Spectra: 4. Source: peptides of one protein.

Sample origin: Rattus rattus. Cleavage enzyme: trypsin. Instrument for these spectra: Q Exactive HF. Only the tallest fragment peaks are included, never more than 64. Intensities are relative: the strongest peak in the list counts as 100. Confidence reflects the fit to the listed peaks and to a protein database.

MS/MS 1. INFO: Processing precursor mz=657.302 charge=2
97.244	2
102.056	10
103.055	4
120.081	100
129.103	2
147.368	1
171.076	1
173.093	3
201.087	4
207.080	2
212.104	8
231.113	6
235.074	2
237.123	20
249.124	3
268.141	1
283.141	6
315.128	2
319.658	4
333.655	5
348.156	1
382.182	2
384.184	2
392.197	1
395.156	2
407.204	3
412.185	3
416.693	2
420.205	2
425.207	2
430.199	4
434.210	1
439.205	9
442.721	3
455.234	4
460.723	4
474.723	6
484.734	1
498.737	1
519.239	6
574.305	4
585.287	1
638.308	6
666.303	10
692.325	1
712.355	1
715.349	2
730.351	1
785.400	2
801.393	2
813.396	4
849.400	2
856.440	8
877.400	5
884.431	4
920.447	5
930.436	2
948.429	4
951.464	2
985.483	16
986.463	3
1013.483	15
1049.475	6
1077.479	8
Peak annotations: y(2) 237.12, y(8) 951.46, b(2) 235.07, b(4) 519.24, b(5) 666.30, b(5)(2+) 333.66, b(6)(2+) 382.18, b(7) 877.40, b(7)(2+) 439.21, b(8) 948.43, b(8)(2+) 474.72, b(9) 1077.48, y(3)-H2O 348.16, b(2)-CH4SO 171.08, b(4)-CH4SO 455.23, b(7)-CH4SO 813.40, b(7)-H2O(2+) 430.20, b(8)-H2O 930.44, b(9)-CH4SO 1013.48, a(2) 207.08, a(5) 638.31, a(7) 849.40, a(8) 920.45, internal-AE-CO 173.09, internal-AE 201.09, internal-PN 212.10, internal-PNA 283.14, internal-NAE 315.13, internal-PNAE 412.19, imm(E) 102.06, imm(F) 120.08
Match: M[Oxidation]SQRFPNAEFA (99%)

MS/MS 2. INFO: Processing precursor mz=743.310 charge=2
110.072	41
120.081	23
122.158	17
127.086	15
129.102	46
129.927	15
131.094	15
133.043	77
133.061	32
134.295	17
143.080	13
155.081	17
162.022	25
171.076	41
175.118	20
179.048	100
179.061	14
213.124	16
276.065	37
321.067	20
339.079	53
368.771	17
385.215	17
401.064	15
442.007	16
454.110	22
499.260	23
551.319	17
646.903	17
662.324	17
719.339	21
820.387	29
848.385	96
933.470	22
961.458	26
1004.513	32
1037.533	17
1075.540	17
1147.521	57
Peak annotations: y(1) 179.05, y(2) 339.08, y(3) 454.11, b(3) 385.22, b(4) 499.26, b(5) 662.32, b(6) 719.34, b(7) 848.39, b(8) 961.46, b(10) 1147.52, y(2)-H2O 321.07, a(7) 820.39, a(8) 933.47, imm(C(cam)) 133.04
Match: LRDNYGELADC[Carbamidomethyl]C[Carbamidomethyl] (99%)

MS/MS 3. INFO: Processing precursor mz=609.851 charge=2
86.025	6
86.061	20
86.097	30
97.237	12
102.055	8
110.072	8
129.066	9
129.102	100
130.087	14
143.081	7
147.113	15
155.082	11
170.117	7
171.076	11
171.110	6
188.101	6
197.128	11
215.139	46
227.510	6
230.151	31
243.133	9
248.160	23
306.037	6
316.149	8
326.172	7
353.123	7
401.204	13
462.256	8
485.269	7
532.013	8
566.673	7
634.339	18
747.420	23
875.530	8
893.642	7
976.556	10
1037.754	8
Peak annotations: y(1) 147.11, y(2) 248.16, y(4) 462.26, y(6) 634.34, y(7) 747.42, y(8) 875.53, y(9) 976.56, b(2) 243.13, y(1)-H2O 129.10, y(1)-NH3 130.09, y(2)-H2O 230.15, b(3)-H2O 326.17, a(1) 102.06, a(2) 215.14, internal-TDV 316.15, internal-LATD 401.20, imm(L/I) 86.10
Match: EITKLATDVTK (99%)

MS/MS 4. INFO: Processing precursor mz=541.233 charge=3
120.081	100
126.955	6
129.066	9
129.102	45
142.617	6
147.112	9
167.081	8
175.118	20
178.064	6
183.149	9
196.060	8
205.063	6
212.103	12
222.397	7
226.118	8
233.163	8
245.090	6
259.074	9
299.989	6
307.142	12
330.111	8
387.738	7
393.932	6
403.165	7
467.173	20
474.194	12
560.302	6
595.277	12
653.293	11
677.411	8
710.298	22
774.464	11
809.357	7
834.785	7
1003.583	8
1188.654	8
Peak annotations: y(1) 147.11, y(2) 307.14, y(3) 467.17, y(4) 595.28, y(5) 710.30, y(6) 809.36, b(2) 205.06, y(1)-H2O 129.10, b(5)-CH4SO 474.19, imm(F) 120.08
Match: M[Oxidation]GDFAQFVDKC[Carbamidomethyl]C[Carbamidomethyl]K (99%)

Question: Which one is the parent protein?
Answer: Albumin (Alb, P02770, Rattus norvegicus).

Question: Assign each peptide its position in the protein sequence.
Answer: LRDNYGELADCC (104-115), MSQRFPNAEFA (243-253), EITKLATDVTK (254-264), MGDFAQFVDKCCK (572-584).

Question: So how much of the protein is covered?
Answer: 8% (47 of 608 residues).